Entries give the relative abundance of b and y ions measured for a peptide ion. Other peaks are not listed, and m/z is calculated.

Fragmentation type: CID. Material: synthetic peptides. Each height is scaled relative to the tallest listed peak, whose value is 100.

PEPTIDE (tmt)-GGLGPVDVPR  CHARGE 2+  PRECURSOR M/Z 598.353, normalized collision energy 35
175.1190 4.0 y1
272.1717 5.0 y2
287.1917 1.0 b1
344.2131 2.0 b2
371.2401 65.0 y3
457.2972 7.0 b3
486.2671 1.0 y4
514.3187 7.0 b4
682.3882 4.0 y6
710.4398 4.0 b6
739.4097 6.0 y7
825.4668 100.0 b7
852.4938 1.0 y8
909.5153 2.0 y9
924.5352 14.0 b8
1021.5880 1.0 b9

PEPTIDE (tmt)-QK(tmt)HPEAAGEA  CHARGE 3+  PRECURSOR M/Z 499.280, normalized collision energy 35
418.1932 5.4 y5
426.7764 100.0 b3 2+
475.3028 10.8 b4 2+
539.8241 32.4 b5 2+
575.3427 24.3 b6 2+
610.8612 29.7 b7 2+
639.3719 37.8 b8 2+
644.2886 13.5 y7
703.8932 27.0 b9 2+

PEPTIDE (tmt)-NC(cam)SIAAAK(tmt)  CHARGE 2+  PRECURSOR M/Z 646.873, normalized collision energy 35
344.2131 24.0 b1
376.2757 54.0 y1
447.3128 53.0 y2
475.2705 3.0 y7 2+
504.2438 21.0 b2
518.3500 50.0 y3
589.3871 100.0 y4
591.2758 40.0 b3
702.4711 29.0 y5
704.3599 58.0 b4
775.3970 50.0 b5
789.5032 40.0 y6
846.4341 49.0 b6
917.4712 37.0 b7
949.5338 40.0 y7

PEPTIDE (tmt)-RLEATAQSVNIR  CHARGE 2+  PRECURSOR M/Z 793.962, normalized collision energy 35
288.2030 3.0 y2
386.2713 23.0 b1
402.2459 4.0 y3
436.2636 2.0 b6 2+
444.7485 1.0 y8 2+
499.3554 9.0 b2
500.2929 12.0 b7 2+
501.3144 7.0 y4
543.8089 13.0 b8 2+
544.7884 1.0 y10 2+
588.3464 10.0 y5
593.3431 11.0 b9 2+
601.3304 4.0 y11 2+
628.3979 40.0 b3
650.3646 100.0 b10 2+
699.4351 9.0 b4
706.9066 34.0 b11 2+
716.4050 35.0 y6
787.4421 6.0 y7
800.4828 2.0 b5
871.5199 8.0 b6
888.4897 13.0 y8
959.5269 69.0 y9
999.5784 13.0 b7
1086.6105 8.0 b8
1088.5695 16.0 y10
1185.6790 11.0 b9
1201.6536 51.0 y11
1299.7218 15.0 b10
1412.8059 28.0 b11

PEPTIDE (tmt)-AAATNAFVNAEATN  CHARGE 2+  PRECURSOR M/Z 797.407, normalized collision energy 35
301.2073 6.5 b1
305.1456 2.2 y3
372.2444 4.3 b2
434.1881 2.2 y4
443.2816 6.5 b3
505.2253 4.3 y5
544.3292 6.5 b4
619.2682 17.4 y6
658.3721 10.9 b5
718.3366 15.2 y7
729.4092 34.8 b6
865.4050 8.7 y8
876.4777 39.1 b7
936.4421 4.3 y9
975.5461 100.0 b8
1089.5890 23.9 b9
1151.5327 2.2 y11
1160.6261 26.1 b10
1289.6687 23.9 b11
1360.7058 4.3 b12

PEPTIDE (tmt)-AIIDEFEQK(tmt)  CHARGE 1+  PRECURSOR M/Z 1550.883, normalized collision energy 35
504.3343 19.0 y2
527.3754 9.0 b3
633.3769 14.0 y3
642.4024 68.0 b4
771.4450 33.0 b5
780.4453 36.0 y4
909.4879 100.0 y5
918.5134 29.0 b6
1024.5149 33.0 y6
1047.5560 61.0 b7
1137.5989 30.0 y7
1175.6146 64.0 b8
1250.6830 36.0 y8

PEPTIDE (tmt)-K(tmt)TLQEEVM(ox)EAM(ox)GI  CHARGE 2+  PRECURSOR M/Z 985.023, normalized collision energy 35
587.4281 13.6 b1
594.3555 27.3 b6 2+
643.8896 40.9 b7 2+
683.2739 9.1 y6
688.4758 4.5 b2
717.4073 36.4 b8 2+
782.3423 68.2 y7
801.5599 9.1 b3
817.4472 100.0 b10 2+
890.9649 63.6 b11 2+
919.4756 50.0 b12 2+
929.6184 22.7 b4
1058.6610 18.2 b5
1187.7036 31.8 b6
1286.7720 50.0 b7
1433.8074 13.6 b8
1562.8500 9.1 b9
1633.8871 9.1 b10